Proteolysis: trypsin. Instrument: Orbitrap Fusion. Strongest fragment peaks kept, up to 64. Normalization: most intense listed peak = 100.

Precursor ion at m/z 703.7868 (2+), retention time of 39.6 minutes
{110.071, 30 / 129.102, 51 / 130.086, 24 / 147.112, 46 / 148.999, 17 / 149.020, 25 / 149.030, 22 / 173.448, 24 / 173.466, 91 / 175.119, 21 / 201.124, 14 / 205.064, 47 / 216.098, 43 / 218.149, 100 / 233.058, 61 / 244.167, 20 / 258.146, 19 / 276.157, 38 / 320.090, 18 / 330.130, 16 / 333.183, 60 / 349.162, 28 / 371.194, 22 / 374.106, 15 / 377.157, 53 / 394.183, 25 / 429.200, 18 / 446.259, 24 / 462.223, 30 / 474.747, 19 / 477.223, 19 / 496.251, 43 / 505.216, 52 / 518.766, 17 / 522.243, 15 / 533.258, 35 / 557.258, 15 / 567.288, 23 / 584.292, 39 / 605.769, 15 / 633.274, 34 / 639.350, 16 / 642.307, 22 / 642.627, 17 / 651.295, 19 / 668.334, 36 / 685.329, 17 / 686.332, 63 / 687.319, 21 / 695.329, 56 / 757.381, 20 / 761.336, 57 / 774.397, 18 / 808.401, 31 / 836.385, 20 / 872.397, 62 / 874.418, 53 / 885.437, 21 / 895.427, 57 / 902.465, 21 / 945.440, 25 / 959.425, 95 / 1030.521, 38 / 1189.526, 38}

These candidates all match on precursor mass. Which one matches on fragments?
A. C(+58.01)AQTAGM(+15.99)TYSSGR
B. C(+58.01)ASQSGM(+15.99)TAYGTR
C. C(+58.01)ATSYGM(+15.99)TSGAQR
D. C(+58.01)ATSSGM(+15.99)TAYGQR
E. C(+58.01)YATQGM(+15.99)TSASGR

The answer is B, C(+58.01)ASQSGM(+15.99)TAYGTR. Counting the matched b and y ions gives 2 for A, 8 for B, 2 for C, 2 for D and 1 for E.

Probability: 99%
Fragment annotation: 175.119 y1 | 205.064 a2 | 233.058 b2 | 320.090 b3 | 496.251 y4 | 567.288 y5 | 668.334 y6 | 872.397 y8 | 895.427 y9-CH4SO | 959.425 y9